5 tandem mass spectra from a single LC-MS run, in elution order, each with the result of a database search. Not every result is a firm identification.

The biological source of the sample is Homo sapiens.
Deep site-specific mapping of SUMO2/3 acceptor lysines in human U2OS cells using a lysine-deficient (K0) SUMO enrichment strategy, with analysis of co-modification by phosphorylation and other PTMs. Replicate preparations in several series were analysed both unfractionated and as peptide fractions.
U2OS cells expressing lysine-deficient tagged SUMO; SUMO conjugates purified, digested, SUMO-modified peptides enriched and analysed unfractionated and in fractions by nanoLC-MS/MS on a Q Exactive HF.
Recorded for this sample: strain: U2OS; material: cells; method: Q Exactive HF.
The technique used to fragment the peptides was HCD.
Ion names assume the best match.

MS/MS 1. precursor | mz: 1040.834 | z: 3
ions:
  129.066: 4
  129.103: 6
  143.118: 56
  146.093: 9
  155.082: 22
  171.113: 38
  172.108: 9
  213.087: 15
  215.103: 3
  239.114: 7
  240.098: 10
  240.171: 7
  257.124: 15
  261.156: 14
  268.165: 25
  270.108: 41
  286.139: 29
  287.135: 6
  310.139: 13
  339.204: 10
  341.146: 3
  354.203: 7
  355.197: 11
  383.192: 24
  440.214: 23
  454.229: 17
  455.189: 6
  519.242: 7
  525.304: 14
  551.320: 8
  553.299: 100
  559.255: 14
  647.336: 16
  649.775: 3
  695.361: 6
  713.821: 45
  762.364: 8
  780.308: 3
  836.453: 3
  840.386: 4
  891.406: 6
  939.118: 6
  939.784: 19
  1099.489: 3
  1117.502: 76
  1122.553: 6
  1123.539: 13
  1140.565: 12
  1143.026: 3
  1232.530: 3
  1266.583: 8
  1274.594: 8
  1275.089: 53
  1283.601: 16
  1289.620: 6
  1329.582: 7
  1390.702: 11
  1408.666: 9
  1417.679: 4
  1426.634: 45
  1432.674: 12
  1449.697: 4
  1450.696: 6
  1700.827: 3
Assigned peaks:
261.156  y(2) +NK
519.242  y(4) +EE
647.336  y(5) +K
762.364  y(6) +D
891.406  y(7) +E
1117.502  y(9) +PE
559.255  y(9)²⁺
1232.530  y(10) +D
1329.582  y(11) +P
1426.634  y(12) +P
713.821  y(12)²⁺
1122.553  b(11)
129.103  y(1)-H2O
1099.489  y(9)-H2O
268.165  internal PGL
270.108  internal DPG
286.139  internal AVD
310.139  internal PPD
355.197  internal GLPS
383.192  internal AVDP
551.320  internal PGLPSV
Interpretation: C[Carbamidomethyl]PSKAVDPGLPSVKQEPPDPEEDKEENK as its M+1 isotope
Reliability: 0.85
Competing matches: none close

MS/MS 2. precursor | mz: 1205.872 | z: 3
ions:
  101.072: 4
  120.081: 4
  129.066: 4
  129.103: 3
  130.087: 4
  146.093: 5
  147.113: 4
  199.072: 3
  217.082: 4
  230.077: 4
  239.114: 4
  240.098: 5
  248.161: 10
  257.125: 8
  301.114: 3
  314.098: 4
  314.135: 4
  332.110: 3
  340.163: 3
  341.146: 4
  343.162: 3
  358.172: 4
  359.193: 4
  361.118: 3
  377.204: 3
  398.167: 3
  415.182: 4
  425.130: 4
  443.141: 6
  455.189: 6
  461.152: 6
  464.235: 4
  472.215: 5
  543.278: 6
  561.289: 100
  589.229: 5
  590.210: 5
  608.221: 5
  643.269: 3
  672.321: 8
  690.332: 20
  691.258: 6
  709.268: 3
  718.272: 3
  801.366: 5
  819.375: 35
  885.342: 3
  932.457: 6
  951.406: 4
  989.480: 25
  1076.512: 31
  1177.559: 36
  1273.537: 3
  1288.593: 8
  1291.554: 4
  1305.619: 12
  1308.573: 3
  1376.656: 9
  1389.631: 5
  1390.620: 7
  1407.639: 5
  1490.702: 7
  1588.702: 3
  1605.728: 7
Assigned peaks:
147.113  y(1) +K
248.161  y(2) +T
377.204  y(3) +E
464.235  y(4) +S
561.289  y(5) +P
690.332  y(6) +E
819.375  y(7) +E
932.457  y(8) +I
989.480  y(9) +G
1076.512  y(10) +S
1177.559  y(11) +T
1305.619  y(12) +Q
1376.656  y(13) +A
1490.702  y(14) +N
1605.728  y(15) +D
129.103  y(1)-H2O
130.087  y(1)-NH3
359.193  y(3)-H2O
543.278  y(5)-H2O
672.321  y(6)-H2O
801.366  y(7)-H2O
1288.593  y(12)-NH3
1588.702  y(15)-NH3
1390.620  b(25)-NH3²⁺
199.072  internal SE-H2O
217.082  internal SE
230.077  internal DN
301.114  internal DNA
314.098  internal EDS-H2O
314.135  internal EPS
332.110  internal EDS
343.162  internal LDN
415.182  internal PSET
461.152  internal EDSE
101.072  imm. Q
120.081  imm. F
Interpretation: ETLKEDSEFTKVEMDN[Deamidated]LDNAQTSGIEEPSETK
Reliability: 0.45
Competing matches: ETLKEDSEFTKVEMDNLDNAQTSGIEEPSETK as its M+1 isotope, 0.45
A deamidated peptide is hard to tell from a heavier isotope of the unmodified one.

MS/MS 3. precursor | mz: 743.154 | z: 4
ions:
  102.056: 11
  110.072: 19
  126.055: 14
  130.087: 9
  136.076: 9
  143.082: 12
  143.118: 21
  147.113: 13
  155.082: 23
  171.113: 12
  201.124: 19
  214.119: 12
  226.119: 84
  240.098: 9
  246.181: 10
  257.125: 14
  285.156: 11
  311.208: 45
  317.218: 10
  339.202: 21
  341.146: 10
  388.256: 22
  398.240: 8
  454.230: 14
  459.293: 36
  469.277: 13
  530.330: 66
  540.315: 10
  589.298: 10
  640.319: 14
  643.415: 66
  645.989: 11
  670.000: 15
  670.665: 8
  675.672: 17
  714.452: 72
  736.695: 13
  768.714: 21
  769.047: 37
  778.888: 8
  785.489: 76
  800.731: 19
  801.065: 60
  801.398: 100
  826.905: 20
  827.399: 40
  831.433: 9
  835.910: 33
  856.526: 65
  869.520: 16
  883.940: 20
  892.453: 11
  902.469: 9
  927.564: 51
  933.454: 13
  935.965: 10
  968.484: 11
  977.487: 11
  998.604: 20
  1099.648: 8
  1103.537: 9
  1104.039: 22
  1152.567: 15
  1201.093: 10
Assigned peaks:
147.113  y(1) +K
246.181  y(2) +V
317.218  y(3) +A
388.256  y(4) +A
459.293  y(5) +A
530.330  y(6) +A
643.415  y(7) +L
714.452  y(8) +A
785.489  y(9) +A
856.526  y(10) +A
927.564  y(11) +A
998.604  y(12) +A
1099.648  y(13) +T
130.087  y(1)-NH3
143.082  internal AA
143.118  internal IG-CO
171.113  internal IG
201.124  internal LS
214.119  internal AAA
285.156  internal AAAA
102.056  imm. E
Interpretation: GERKTKVERDIGEGN[Deamidated]LSTAAAAALAAAAVK
Reliability: 0.85
Competing matches: GERKTKVERDIGEGNLSTAAAAALAAAAVK as its M+1 isotope, 0.15
A deamidated peptide is hard to tell from a heavier isotope of the unmodified one.

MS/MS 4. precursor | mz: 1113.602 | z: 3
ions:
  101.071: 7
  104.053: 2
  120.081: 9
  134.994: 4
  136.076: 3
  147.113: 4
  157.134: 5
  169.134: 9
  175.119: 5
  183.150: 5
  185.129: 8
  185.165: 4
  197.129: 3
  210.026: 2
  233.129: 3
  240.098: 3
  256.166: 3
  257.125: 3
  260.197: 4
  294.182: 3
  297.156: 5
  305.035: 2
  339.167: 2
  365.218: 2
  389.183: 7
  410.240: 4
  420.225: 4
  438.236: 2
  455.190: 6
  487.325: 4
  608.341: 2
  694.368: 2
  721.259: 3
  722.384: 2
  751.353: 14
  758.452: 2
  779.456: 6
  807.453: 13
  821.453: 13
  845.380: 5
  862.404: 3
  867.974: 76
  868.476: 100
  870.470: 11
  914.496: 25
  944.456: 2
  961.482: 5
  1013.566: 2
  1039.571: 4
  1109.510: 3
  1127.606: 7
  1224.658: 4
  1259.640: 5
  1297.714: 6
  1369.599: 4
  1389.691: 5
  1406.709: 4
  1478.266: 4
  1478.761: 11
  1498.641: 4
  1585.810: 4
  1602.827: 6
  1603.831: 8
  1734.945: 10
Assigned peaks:
147.113  y(1) +K
260.197  y(2) +L
487.325  y(4) +LN
914.496  y(8)
1013.566  y(9) +V
1127.606  y(10) +N
1297.714  y(12) +GI
1734.945  y(17)
867.974  y(17)²⁺
1039.571  y(20)²⁺ +FPV
294.182  internal PVP
339.167  internal PPGS
438.236  internal PPGSV
101.071  imm. Q
120.081  imm. F
868.476  y(17)²⁺ 13C
Interpretation: [Acetyl]-ESSKDFKVQGIFPVPPGSVGINVPTNDLNLK
Reliability: 0.90
Competing matches: none close

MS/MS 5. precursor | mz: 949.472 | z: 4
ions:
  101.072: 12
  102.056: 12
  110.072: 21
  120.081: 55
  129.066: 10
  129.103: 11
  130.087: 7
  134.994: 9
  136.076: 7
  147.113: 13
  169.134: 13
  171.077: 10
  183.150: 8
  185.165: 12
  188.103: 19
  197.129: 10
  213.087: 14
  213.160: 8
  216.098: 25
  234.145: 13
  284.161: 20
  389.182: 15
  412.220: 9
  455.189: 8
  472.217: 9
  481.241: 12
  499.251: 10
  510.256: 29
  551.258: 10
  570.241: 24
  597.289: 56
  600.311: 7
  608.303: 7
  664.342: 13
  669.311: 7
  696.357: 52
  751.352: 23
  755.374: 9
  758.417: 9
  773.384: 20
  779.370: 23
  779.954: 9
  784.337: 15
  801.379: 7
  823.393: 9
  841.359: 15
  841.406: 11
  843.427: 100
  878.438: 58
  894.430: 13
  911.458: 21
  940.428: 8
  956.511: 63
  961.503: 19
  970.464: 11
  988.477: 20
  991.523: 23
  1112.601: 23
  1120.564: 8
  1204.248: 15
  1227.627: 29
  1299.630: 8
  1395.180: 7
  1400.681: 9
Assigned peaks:
147.113  y(1) +K
234.145  y(2) +S
510.256  y(4) +FE
597.289  y(5) +S
696.357  y(6) +V
843.427  y(7) +F
956.511  y(8) +L
1112.601  y(10) +GV
1227.627  y(11) +D
130.087  y(1)-NH3
129.103  a(1)
284.161  internal PVS
412.220  internal NTPV
570.241  internal PDLED
669.311  internal PDLEDV
102.056  imm. E
120.081  imm. F
Interpretation: [Carbamyl]-ISTKNTPVSPGSTFPDVKPDLEDVDGVLFVSFESK
Reliability: 0.75
Competing matches: ISTK[Carbamyl]NTPVSPGSTFPDVKPDLEDVDGVLFVSFESK, 0.10
Too few site-determining ions to place the modification firmly.